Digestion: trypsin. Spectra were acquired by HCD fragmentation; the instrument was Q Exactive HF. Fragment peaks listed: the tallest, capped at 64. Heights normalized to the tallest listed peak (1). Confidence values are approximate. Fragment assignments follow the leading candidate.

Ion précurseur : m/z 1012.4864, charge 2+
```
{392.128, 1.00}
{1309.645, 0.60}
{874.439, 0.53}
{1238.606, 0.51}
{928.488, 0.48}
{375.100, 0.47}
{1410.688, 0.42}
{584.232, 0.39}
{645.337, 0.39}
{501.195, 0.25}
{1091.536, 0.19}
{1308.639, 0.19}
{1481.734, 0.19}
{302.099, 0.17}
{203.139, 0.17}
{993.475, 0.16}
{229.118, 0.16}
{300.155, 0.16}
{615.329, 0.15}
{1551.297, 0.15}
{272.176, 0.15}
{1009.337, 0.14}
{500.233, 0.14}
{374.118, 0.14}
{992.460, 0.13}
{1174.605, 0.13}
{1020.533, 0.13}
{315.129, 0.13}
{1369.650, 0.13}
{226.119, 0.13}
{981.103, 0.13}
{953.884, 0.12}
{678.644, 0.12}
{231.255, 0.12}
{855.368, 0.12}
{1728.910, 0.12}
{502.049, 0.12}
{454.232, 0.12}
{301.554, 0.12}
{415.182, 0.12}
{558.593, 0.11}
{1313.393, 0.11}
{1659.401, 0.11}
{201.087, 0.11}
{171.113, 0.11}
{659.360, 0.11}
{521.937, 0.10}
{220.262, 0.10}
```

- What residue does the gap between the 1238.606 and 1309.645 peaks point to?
  For a gap of 71.039, the match is alanine (A), with residue mass 71.037.

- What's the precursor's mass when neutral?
  The calculation (m/z − 1.00728) × 2 returns 2022.958 Da.

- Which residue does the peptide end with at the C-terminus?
  K, that is, lysine.

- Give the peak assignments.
  b2 = 229.118, b3 = 300.155, int(N[Deamidated]AD) = 302.099, int(ADQ) = 315.129, b4 = 415.182, y9 = 1091.536, y10-CH4SO = 1174.605, y10 = 1238.606, y11 = 1309.645, y12 = 1410.688, y13 = 1481.734

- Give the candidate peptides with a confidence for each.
  IN[Deamidated]ADQATAFVDDLM[Oxidation]NQIK
Assignment confidence: firm

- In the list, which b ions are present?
  b2, b3 and b4.

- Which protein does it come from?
  Slr0058 protein (slr0058, Q55149), residues 73 to 90.